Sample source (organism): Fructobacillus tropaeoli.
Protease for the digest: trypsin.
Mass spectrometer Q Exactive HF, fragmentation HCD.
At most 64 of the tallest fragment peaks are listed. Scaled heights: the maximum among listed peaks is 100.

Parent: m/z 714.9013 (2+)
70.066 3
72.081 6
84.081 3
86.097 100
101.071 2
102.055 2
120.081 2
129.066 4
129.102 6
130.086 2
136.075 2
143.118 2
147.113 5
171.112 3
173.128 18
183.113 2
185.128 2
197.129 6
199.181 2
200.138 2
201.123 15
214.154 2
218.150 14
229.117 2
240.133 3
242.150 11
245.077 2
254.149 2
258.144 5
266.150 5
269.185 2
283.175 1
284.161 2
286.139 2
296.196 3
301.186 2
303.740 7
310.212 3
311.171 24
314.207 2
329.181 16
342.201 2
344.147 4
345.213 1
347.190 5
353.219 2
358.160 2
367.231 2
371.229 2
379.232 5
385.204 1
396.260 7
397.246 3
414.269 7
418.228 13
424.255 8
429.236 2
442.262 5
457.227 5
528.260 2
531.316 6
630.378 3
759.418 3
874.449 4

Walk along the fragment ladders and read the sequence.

Precursor at m/z 714.9013 and 2+, hence neutral mass 1427.788 Da.

y-ion series, C-terminus onward, starting at 19.018 (water plus a proton):
y1 147.113: +128.095 = K
y2 218.150: +71.037 = A
y3 347.190: +129.040 = E
y4 418.228: +71.038 = A
y5 531.316: +113.088 = L/I
y6 630.378: +99.062 = V
y7 759.418: +129.040 = E
y8 874.449: +115.031 = D
Remaining mass between the last y ion and MH+: 554.35 = a stretch of undetermined residues

The b series goes from the N-terminus, and its starting value is a proton (1.007):
b 129.066: +128.059 = tentatively Q, or A + G, order unknown
b 242.150: +113.084 = L/I
b 329.181: +87.031 = S
b 442.262: +113.081 = L/I

Across the two ladders, b 442.262 to the complement of y 874.449: 113.09 = L/I

Putting the steps together: <gap 128.059>LSLLDEVLAEAK. This is not a full sequence. L stands for leucine or isoleucine, which have the same mass.

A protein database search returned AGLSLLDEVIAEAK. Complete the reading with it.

128.059 Da is AG, whose residues add up to 128.059.
Its calculated mass is 1427.787 Da, and the precursor gives 1427.788.

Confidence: almost certain
What each peak is: 86.10 immonium L/I | 311.17 b4-H2O | 329.18 b4 | 201.12 y2-NH3 | 218.15 y2 | 418.23 y4 | 242.15 b3 | 424.26 b5-H2O | 414.27 a5 | 531.32 y5 | 72.08 immonium V | 129.10 y1-H2O | 457.23 internal-LDEV | 258.14 internal-GLS | 347.19 y3 | 442.26 b5 | 147.11 y1 | 344.15 internal-DEV | 874.45 y8 | 129.07 b2 | 296.20 internal-LSL-H2O | 240.13 internal-GLS-H2O | 630.38 y6 | 759.42 y7 | 171.11 internal-GL | 84.08 immonium K-NH3 | 229.12 internal-LD | 314.21 internal-LSL | 185.13 internal-IA | 143.12 internal-GL-CO | 301.19 a4 | 245.08 internal-DE | 200.14 y2-H2O | 358.16 internal-LDE | 429.24 internal-SLLD | 102.06 immonium E | 130.09 y1-NH3 | 214.15 a3 | 101.07 a2 | 342.20 internal-LLD | 371.23 internal-GLSL | 385.20 internal-IAEA